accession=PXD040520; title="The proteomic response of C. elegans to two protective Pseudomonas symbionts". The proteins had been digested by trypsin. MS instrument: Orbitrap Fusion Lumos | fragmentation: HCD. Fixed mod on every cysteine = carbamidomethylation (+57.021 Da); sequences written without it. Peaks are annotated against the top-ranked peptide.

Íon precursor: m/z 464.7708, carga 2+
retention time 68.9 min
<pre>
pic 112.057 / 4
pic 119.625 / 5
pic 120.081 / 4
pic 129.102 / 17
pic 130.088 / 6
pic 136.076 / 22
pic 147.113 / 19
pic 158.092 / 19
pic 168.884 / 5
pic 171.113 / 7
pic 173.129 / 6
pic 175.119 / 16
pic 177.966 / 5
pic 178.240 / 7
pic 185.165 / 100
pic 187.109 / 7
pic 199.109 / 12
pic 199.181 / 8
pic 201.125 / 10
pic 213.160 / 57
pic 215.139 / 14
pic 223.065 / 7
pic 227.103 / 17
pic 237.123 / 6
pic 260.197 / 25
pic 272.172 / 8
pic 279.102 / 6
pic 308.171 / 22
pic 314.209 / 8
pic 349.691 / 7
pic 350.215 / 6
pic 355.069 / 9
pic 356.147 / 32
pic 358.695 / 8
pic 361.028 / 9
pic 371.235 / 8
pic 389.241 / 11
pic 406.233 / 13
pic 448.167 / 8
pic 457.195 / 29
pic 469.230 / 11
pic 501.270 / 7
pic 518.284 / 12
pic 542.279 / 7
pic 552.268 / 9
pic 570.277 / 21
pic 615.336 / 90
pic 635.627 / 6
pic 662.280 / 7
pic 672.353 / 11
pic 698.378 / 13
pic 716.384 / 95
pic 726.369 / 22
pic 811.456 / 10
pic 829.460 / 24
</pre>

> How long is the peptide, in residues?
It has 8 residues.

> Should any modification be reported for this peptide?
No modification to report.

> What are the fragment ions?
147.113 y1 +K, 260.197 y2 +I, 389.241 y3 +E, 518.284 y4 +E, 615.336 y5 +P, 308.171 y5^2+, 716.384 y6 +T, 358.695 y6^2+, 829.460 y7 +L, 213.160 b2 +VL, 314.209 b3 +T, 129.102 y1-H2O, 130.088 y1-NH3, 698.378 y6-H2O, 349.691 y6-H2O^2+, 811.456 y7-H2O, 406.233 y7-H2O^2+, 185.165 a2, 171.113 internal-TP-CO, 199.109 internal-TP, 215.139 internal-LT, 227.103 internal-PE, 356.147 internal-PEE, 457.195 internal-TPEE, 469.230 internal-PEEI

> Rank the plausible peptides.
1. VLTPEEIK	0.99